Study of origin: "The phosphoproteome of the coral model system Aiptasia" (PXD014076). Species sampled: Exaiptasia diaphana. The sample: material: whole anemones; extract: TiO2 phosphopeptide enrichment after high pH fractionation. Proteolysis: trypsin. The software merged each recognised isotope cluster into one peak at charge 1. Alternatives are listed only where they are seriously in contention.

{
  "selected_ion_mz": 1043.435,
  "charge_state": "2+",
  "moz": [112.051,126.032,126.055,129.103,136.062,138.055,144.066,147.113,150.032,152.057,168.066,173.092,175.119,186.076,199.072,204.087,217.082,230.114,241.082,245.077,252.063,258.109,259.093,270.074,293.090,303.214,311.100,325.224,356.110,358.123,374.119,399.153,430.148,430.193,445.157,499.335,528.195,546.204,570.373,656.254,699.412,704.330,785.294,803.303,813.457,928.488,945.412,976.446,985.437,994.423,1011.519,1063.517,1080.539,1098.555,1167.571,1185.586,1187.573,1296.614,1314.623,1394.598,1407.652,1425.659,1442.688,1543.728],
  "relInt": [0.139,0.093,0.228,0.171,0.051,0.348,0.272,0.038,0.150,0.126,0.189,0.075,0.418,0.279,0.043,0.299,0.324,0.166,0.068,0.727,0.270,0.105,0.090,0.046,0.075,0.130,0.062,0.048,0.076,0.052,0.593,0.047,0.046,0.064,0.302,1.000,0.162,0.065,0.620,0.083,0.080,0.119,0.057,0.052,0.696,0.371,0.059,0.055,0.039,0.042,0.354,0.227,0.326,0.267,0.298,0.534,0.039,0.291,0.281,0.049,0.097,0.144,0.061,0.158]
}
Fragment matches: 173.092 internal-AT, 175.119 y1, 217.082 a2, 230.114 internal-TQ, 241.082 internal-EE-H2O, 245.077 b2, 258.109 internal-QE, 259.093 internal-EE, 303.214 y2, 325.224 internal-PVK, 356.110 b3-H2O, 374.119 b3, 430.193 internal-EATQ, 445.157 b4, 499.335 y4, 528.195 b5-H2O, 546.204 b5, 570.373 y5, 656.254 b6-H2O, 699.412 y6, 785.294 b7-H2O, 803.303 b7, 813.457 y7, 928.488 y8, 1011.519 y9-H3PO4, 1098.555 y10-H3PO4, 1185.586 y11-H3PO4, 1314.623 y12-H3PO4, 1394.598 y12-H2O, 1442.688 y13-H3PO4, 1543.728 y14-H3PO4
Peptide call: DEEATQESST[Phospho]DNEAPVKR, probability 0.80 / DEEATQESS[Phospho]TDNEAPVKR, probability 0.15
The doubt is over which residue is modified.
Protein: High mobility group protein HMGI-C-like (A0A913XIB5); Location: 16-33; Species: Exaiptasia diaphana; Neutral mass: 2084.855 Da